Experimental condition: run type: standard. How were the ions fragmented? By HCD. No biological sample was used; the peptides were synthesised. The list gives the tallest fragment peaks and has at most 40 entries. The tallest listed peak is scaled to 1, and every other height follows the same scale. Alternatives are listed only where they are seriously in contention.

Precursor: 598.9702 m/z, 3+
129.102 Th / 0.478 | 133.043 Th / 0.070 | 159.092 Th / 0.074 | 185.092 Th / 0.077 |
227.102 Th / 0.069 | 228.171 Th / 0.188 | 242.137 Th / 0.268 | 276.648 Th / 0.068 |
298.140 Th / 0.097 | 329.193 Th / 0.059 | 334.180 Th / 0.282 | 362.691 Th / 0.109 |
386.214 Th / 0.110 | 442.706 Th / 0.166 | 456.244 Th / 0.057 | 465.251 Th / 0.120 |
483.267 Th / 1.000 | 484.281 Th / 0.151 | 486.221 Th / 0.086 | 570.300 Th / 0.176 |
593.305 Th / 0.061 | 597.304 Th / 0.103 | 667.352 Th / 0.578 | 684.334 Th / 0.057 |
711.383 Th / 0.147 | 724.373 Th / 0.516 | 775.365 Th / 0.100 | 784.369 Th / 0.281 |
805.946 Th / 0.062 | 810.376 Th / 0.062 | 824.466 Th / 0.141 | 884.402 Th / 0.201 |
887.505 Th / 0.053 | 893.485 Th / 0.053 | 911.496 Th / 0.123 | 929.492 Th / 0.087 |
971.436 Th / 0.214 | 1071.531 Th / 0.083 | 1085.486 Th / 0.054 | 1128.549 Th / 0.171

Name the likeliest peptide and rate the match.
VKPEAWLSC(+57.02)GPSPGPGR, confident, 98%

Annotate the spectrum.
* 133.043 = imm(C(cam))
* 159.092 = imm(W)
* 185.092 = internal-PS
* 227.102 = internal-PE
* 228.171 = b2
* 242.137 = y5^2
* 276.648 = y6-H2O^2
* 298.140 = internal-PEA
* 329.193 = y3
* 334.180 = y7^2
* 362.691 = y8^2
* 386.214 = y4
* 442.706 = y9^2
* 483.267 = y5
* 486.221 = y10^2
* 570.300 = y6
* 597.304 = internal-PEAWL
* 667.352 = y7
* 684.334 = internal-PEAWLS
* 711.383 = b6
* 724.373 = y8
* 775.365 = y15-H2O^2
* 784.369 = y15^2
* 824.466 = b7
* 884.402 = y9
* 893.485 = b8-H2O
* 911.496 = b8
* 971.436 = y10
* 1071.531 = b9
* 1128.549 = b10

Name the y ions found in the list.
y3, y4, y5, y6, y7, y8, y9, y10 and y15.

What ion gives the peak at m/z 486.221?
For m/z 486.221, the assignment is y10^2: the last 10 residues (SCGPSPGPGR), charge 2+.

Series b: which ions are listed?
b2, b6, b7, b8, b9 and b10.